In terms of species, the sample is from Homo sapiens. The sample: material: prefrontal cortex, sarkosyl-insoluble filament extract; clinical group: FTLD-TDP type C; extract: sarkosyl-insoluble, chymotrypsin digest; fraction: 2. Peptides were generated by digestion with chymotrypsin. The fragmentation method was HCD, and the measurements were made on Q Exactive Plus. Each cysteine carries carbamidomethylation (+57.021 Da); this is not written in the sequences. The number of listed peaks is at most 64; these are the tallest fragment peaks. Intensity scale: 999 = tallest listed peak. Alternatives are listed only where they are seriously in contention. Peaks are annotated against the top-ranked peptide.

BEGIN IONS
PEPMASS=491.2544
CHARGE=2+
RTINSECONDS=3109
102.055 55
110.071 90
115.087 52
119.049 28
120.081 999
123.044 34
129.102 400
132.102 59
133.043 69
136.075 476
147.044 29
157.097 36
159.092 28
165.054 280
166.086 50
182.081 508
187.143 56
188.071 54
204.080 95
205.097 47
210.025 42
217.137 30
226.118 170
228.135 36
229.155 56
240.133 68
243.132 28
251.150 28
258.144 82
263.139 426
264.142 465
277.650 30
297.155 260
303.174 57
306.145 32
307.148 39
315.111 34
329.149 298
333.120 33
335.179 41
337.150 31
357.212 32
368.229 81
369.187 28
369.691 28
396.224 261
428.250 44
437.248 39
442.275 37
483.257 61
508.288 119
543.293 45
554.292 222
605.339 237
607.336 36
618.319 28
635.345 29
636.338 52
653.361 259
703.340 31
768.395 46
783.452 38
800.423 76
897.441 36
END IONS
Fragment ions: y1 at 182.081, y2 at 329.149, b2 at 258.144, b4 at 483.257, b5 at 554.292, b5(2+) at 277.650, b6 at 653.361, b7 at 800.423, b2-H2O at 240.133, b6-H2O at 635.345, b6-NH3 at 636.338, internal PQ at 226.118, internal PQA at 297.155, internal PQAV at 396.224, internal PQAVF at 543.293, imm. E at 102.055, imm. F at 120.081, imm. Y at 136.075
Putative IDs:
#1 KEPQAVFY [0.99]
Modifications: none
Calculated monoisotopic mass: 980.4967 Da
Precursor error: -2.5 ppm
Cleavages seen: 5 of 7
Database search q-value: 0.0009
From protein: Protein kinase C alpha type (PRKCA, P17252)
Protein positions: 436-443